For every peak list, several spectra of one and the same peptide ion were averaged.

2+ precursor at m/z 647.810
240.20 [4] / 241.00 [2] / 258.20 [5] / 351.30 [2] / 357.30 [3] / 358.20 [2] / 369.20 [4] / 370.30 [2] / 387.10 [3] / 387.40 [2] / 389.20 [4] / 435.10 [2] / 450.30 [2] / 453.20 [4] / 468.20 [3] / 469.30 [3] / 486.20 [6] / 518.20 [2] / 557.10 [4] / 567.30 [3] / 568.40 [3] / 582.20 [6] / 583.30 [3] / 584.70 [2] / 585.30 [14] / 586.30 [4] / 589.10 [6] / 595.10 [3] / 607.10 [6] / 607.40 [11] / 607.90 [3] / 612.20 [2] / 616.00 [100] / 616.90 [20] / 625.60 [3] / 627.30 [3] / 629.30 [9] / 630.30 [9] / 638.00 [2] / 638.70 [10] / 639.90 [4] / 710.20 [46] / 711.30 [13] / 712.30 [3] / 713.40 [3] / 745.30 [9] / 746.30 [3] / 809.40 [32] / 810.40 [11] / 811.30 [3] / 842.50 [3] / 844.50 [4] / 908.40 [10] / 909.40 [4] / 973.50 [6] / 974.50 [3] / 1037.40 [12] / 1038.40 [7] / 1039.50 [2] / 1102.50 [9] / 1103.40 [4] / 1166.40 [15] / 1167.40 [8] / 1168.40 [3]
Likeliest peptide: KEEVVGAEMM[Oxidation]R [80%] / KEEVVGAEM[Oxidation]MR [20%]
The fragments leave the site open.
Protein: Protein translocase subunit SecA (secA, P10408) | Residues: 750-760 | Protein's organism: Escherichia coli
Matched peaks for the leading candidate:
- y6, 710.20
- y7, 809.40
- y10, 1166.40
- b5, 585.30
- y6 13C, 711.30
- y9, 1037.40
- y7 13C, 810.40
- y8, 908.40
- prec-H2O(2+), 638.70
- b10-H2O, 1102.50
- y10 13C, 1167.40
- y9 13C, 1038.40
- y4, 582.20
- b9, 973.50
- b4, 486.20
- b2, 258.20
- y3, 453.20
- b2-H2O, 240.20
- b5 13C, 586.30
- y8 13C, 909.40
- b3-H2O, 369.20
- b8, 842.50
- b5-H2O, 567.30
- b4-NH3, 469.30
- y4 13C, 583.30
- b9 13C, 974.50
- b7, 713.40
- b4-H2O, 468.20
- b3, 387.10
- y3-H2O, 435.10

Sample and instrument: The sample was prepared from Escherichia coli. Fragmentation type: CID. Expect fragment mass errors of up to 0.5 m/z.